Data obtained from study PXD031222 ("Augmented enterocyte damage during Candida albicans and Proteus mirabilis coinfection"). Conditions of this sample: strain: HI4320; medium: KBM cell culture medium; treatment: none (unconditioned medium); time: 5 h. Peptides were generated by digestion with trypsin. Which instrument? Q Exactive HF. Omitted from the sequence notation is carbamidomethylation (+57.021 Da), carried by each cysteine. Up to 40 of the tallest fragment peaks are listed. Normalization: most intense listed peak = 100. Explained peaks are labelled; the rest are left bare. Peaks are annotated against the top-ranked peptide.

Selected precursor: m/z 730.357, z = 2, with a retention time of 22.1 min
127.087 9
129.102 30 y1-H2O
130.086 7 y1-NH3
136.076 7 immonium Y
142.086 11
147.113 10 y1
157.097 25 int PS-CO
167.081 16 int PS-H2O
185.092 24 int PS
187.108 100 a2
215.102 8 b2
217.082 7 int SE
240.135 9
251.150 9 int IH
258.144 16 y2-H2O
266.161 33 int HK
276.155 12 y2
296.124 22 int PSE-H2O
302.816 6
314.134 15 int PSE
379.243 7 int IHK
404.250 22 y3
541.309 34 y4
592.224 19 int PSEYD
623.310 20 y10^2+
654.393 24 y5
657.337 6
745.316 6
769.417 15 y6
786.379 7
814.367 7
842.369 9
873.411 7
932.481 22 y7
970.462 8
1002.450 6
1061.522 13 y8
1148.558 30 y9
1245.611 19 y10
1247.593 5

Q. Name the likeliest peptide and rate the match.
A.
* DVPSEYDIHKEK, almost certain, 99%

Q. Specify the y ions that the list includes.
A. y1, y2, y3, y4, y5, y6, y7, y8, y9 and y10.

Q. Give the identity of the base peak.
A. It is a2 at m/z 187.108: the first 2 residues (DV), charge 1+, minus CO.

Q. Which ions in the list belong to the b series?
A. b2.